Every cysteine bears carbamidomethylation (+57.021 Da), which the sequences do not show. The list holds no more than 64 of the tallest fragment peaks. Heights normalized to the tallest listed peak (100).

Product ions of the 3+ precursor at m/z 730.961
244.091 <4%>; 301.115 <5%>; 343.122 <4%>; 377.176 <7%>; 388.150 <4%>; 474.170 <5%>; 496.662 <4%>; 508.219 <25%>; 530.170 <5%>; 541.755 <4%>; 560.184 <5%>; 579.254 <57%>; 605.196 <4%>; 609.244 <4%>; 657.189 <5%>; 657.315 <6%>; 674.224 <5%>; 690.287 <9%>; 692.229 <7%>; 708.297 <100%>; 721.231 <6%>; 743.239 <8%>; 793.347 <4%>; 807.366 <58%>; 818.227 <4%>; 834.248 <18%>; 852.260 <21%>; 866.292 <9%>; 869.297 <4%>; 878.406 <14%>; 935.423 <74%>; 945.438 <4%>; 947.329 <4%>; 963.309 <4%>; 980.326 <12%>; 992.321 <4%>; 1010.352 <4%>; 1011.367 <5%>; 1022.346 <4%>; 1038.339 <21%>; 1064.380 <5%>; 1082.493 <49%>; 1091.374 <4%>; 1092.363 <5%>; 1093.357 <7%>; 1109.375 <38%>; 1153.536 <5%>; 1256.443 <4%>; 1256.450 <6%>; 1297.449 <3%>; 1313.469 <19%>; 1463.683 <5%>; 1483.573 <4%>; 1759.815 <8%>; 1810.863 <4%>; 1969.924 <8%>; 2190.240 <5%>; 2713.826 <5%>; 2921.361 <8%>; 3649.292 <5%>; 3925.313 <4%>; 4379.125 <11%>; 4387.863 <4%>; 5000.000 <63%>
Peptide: DQGSCGSCWAFGAVEAMSDR - near certain
Modifications: only the fixed ones
Calculated monoisotopic mass: 2189.8565 Da
Matched intensity: 69%
Bonds covered: 15 of 19
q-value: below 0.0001
Precursor neutral mass: 2189.861 Da
Peak assignments:
377.176  y3 +SDR
508.219  y4 +M
579.254  y5 +A
708.297  y6 +E
807.366  y7 +V
878.406  y8 +A
935.423  y9 +G
1082.493  y10 +F
541.755  y10(2+)
1153.536  y11 +A
244.091  b2 +DQ
301.115  b3 +G
388.150  b4 +S
605.196  b6 +CG
692.229  b7 +S
852.260  b8 +C
1038.339  b9 +W
1109.375  b10 +A
1256.443  b11 +F
1313.469  b12 +G
1483.573  b14 +AV
690.287  y6-H2O
530.170  b5-H2O
674.224  b7-H2O
834.248  b8-H2O
1091.374  b10-H2O
1010.352  a9

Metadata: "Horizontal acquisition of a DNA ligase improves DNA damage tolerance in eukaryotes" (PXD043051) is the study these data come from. Sampled organism(s): Adineta vaga. Experimental condition: material: whole animal soluble protein extract. Digestion: trypsin. What were the spectra measured on? timsTOF Pro.